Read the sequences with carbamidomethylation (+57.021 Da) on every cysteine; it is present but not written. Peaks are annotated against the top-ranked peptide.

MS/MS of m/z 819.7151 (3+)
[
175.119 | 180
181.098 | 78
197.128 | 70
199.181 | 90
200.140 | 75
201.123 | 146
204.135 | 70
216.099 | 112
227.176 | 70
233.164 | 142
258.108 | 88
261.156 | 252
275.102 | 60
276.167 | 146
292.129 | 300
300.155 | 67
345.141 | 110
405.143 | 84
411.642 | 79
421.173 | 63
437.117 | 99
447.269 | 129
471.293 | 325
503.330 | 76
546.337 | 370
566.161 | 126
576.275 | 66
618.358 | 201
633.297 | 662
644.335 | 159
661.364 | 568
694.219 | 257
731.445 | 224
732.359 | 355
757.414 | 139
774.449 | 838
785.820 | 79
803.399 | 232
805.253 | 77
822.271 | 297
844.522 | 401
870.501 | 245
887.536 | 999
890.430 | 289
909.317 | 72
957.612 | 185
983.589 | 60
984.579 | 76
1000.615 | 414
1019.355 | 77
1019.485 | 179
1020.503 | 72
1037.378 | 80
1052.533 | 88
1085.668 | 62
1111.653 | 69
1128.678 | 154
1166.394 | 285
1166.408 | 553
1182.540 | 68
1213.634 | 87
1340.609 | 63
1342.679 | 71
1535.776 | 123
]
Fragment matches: 175.119 [y1] | 199.181 [IL-CO internal] | 216.099 [QS internal] | 227.176 [IL internal] | 258.108 [EQ internal] | 276.167 [y2] | 292.129 [YQ internal] | 345.141 [SQE internal] | 405.143 [M[+15.9949]EQ internal] | 421.173 [QEY internal] | 437.117 [b3] | 447.269 [y3] | 546.337 [y4] | 566.161 [b4] | 644.335 [y5-NH3] | 661.364 [y5] | 694.219 [b5] | 757.414 [y6-NH3] | 774.449 [y6] | 805.253 [b6-NH3] | 822.271 [b6] | 870.501 [y7-NH3] | 887.536 [y7] | 909.317 [b7] | 983.589 [y8-NH3] | 1000.615 [y8] | 1019.355 [b8-H2O] | 1037.378 [b8] | 1111.653 [y9-NH3] | 1128.678 [y9] | 1166.408 [b9]
Call: CEM[+15.9949]EQQSQEYQILLDVK[+43.0058]TR (confidence 90%)
Modifications: oxidation on M3 and carbamylation on K17
Formula: C101H165N29O38S2
Calculated mass: 2456.1312 Da
Mass error: -3.1 ppm
Matched intensity: 57%
Cleavages seen: 16 of 18
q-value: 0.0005
Species: Homo sapiens

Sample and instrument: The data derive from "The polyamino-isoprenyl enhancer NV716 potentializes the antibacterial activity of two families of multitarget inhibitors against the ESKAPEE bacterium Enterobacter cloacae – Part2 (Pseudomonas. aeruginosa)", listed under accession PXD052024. Source organism: Pseudomonas aeruginosa BWHPSA046. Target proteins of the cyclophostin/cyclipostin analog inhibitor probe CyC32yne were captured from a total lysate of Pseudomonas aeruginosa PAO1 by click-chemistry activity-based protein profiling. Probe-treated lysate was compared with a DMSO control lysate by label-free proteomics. Experimental condition: strain: PAO1; material: total cell lysate; extract: streptavidin enrichment of desthiobiotin-clicked proteins. Cleaved with trypsin. Data acquired on Q Exactive Plus. Fragment m/z values are singly charged equivalents where a charge could be assigned, and as recorded otherwise.